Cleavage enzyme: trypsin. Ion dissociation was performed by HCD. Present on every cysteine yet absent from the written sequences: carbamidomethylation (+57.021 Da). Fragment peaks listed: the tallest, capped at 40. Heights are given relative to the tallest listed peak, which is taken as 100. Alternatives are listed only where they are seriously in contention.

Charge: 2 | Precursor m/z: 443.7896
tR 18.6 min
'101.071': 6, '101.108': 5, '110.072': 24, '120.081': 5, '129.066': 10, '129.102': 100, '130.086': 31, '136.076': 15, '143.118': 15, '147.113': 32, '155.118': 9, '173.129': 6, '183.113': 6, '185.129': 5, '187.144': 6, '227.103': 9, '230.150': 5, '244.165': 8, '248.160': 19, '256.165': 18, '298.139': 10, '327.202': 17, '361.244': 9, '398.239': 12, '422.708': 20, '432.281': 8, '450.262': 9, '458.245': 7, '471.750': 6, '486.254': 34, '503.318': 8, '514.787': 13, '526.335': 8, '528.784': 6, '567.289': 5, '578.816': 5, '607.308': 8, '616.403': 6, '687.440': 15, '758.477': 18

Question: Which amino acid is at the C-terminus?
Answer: K, that is, lysine.

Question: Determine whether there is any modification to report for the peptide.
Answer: Modifications to report: none.

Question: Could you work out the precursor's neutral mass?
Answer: The value is 885.565 Da, the product of (m/z − 1.00728) and 2.

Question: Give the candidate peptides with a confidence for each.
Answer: KAALAALTK [99%]

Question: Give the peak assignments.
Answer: a1+ 101.108, y1-H2O+ 129.102, y1-NH3+ 130.086, y1+ 147.113, b2-NH3+ 183.113, y2-H2O+ 230.150, y2+ 248.160, internal AAL 256.165, internal AALA 327.202, y3+ 361.244, y4+ 432.281, y5+ 503.318, b6+ 526.335, y6+ 616.403, y7+ 687.440, y8+ 758.477